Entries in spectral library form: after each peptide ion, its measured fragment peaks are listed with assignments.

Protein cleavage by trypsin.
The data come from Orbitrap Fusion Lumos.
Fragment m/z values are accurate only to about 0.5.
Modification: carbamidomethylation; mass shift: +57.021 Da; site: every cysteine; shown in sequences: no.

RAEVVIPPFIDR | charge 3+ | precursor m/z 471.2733
175.16	69 (y1)
245.14	34
324.35	256 (y5++)
342.25	32
357.26	67 (b3)
364.57	40
372.89	854 (y6++)
400.35	32
403.35	50 (y3)
426.46	32
428.33	41 (a4)
436.16	33
453.30	72
454.32	38
456.35	234 (b4)
462.36	70
514.30	104
527.39	233 (a5)
538.40	42 (b5-NH3)
550.34	158 (y4)
555.38	999 (b5)
558.41	31
570.35	66
578.38	35
588.37	32
613.37	69
625.34	32
627.40	30
630.41	58 (y5-NH3)
640.50	496
647.38	900 (y5)
651.45	30 (b6-NH3)
668.47	819 (b6)
726.38	86 (y6-H2O)
727.41	46
741.39	58
744.42	917 (y6)
756.43	85
812.48	51
857.51	37 (y7)
Conf.: secure, 99%